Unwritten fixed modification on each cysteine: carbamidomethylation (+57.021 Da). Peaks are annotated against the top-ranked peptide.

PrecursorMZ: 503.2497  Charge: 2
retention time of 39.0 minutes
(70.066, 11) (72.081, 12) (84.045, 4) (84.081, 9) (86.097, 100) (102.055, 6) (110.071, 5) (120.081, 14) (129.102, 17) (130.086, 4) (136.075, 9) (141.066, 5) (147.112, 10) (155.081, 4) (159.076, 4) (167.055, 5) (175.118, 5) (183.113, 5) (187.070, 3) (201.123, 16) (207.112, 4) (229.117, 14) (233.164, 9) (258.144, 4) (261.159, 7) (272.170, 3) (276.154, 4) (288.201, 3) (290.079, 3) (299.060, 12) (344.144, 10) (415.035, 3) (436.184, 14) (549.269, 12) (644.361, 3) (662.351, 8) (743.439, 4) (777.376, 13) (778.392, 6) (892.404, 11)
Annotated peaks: 147.112 (y1+) | 276.154 (y2+) | 436.184 (y3+) | 549.269 (y4+) | 662.351 (y5+) | 777.376 (y6+) | 892.404 (y7+) | 229.117 (b2+) | 344.144 (b3+) | 129.102 (y1-H2O+) | 130.086 (y1-NH3+) | 258.144 (y2-H2O+) | 201.123 (a2+) | 290.079 (int CE) | 84.045 (immonium E-H2O) | 84.081 (immonium K-NH3) | 86.097 (immonium L/I) | 102.055 (immonium E)
Top hit: IDDIICEK
Reliability: firm
Modifications: only the fixed ones
Calculated monoisotopic mass: 1004.4848 Da
Precursor error: -0.0 ppm
Matched intensity: 65%
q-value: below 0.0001
Protein: DNA/RNA non-specific endonuclease/pyrophosphatase/phosphodiesterase domain-containing protein (A0A7M7G380)
Residues: 368-375
Organism: Nasonia vitripennis

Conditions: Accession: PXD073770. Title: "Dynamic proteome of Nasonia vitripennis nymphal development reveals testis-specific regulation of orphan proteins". organism=Nasonia vitripennis. Proteolytic enzyme: trypsin. Analysis was carried out on Q Exactive HF.